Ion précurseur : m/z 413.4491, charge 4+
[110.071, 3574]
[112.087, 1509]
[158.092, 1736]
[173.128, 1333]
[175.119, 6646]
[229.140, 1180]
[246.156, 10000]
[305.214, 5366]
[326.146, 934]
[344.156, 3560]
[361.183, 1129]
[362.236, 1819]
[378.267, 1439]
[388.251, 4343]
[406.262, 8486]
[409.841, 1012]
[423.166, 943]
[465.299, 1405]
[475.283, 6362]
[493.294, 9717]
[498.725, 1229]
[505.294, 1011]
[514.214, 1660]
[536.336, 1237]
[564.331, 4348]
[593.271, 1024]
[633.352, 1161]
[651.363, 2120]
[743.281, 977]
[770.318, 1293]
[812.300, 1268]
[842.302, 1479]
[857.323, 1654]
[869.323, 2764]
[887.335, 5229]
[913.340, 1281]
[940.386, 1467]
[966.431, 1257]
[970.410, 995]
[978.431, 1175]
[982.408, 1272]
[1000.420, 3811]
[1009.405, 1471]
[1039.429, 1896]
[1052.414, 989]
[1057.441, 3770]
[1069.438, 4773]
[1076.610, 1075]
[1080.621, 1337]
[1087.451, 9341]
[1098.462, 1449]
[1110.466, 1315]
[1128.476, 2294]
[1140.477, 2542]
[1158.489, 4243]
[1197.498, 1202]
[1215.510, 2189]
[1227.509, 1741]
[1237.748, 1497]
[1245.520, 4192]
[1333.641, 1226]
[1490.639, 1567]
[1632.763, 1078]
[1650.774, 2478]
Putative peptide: (tmtpro)-TSASIGSLC(cam)ADAR with a calcium ion in place of two protons (+37.947 Da); the site is not settled (90%)
Neutral mass: 1649.767 Da
Peak annotations:
112.09: immonium R-NH3
158.09: y1-NH3
175.12: y1
246.16: y2
305.21: intact tag
378.27: a1
406.26: b1
465.30: a2
475.28: b2-H2O
493.29: b2
536.34: a3
564.33: b3
633.35: b4-H2O
651.36: b4
743.28: y6
812.30: y7-H2O
869.32: y8-H2O
887.34: y8
982.41: y9-H2O
1000.42: y9
1069.44: y10-H2O
1087.45: y10
1140.48: y11-H2O
1158.49: y11
1227.51: y12-H2O
1245.52: y12
1650.77: prec

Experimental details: The specimen is from Rattus norvegicus. The sample: material: hippocampus; time: aged (70 weeks old at start); tmt mix: ethanol gavage and water gavage rats; fraction: 23. The peptides come from proteins digested with trypsin. Measured on Q Exactive HF.